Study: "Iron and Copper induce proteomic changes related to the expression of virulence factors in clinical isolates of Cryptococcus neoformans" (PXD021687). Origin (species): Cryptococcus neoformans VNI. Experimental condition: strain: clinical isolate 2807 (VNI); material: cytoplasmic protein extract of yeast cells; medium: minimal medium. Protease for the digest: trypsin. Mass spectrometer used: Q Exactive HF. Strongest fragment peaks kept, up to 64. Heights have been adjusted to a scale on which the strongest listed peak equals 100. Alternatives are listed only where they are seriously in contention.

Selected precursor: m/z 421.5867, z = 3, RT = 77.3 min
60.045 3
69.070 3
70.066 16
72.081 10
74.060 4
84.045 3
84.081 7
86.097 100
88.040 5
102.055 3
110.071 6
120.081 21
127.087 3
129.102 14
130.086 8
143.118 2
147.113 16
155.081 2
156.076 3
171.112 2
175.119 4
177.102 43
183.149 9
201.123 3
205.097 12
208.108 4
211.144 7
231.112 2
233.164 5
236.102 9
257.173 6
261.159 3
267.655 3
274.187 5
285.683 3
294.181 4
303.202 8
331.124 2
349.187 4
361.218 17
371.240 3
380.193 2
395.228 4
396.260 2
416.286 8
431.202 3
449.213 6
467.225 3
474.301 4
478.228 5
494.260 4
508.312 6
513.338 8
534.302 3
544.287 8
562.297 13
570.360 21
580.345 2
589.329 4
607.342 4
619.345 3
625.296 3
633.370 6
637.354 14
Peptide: EIHSILGPLGVK [0.99]
Monoisotopic mass: 1261.7394 Da; Explained intensity: 57%; Bonds covered: 7 of 11; From protein: Membrane fraction protein (CNAG_05154, J9VPB7); Position in protein: 190-201; Measured neutral mass: 1261.738 Da
Assigned peaks: 60.045 -> immonium S, 70.066 -> immonium P, 72.081 -> immonium V, 74.060 -> y1(2+), 84.045 -> immonium E-H2O, 84.081 -> immonium K-NH3, 86.097 -> immonium L/I, 102.055 -> a1, 110.071 -> immonium H, 127.087 -> internal GP-CO, 129.102 -> y1-H2O, 130.086 -> y1-NH3, 143.118 -> internal LG-CO, 147.113 -> y1, 155.081 -> internal GP, 171.112 -> internal LG, 183.149 -> internal PL-CO, 201.123 -> internal SI, 211.144 -> internal PL, 257.173 -> y5(2+), 285.683 -> y6(2+), 303.202 -> y3, 380.193 -> b3, 416.286 -> y4, 449.213 -> b4-H2O, 467.225 -> b4, 513.338 -> y5, 562.297 -> b5-H2O, 570.360 -> y6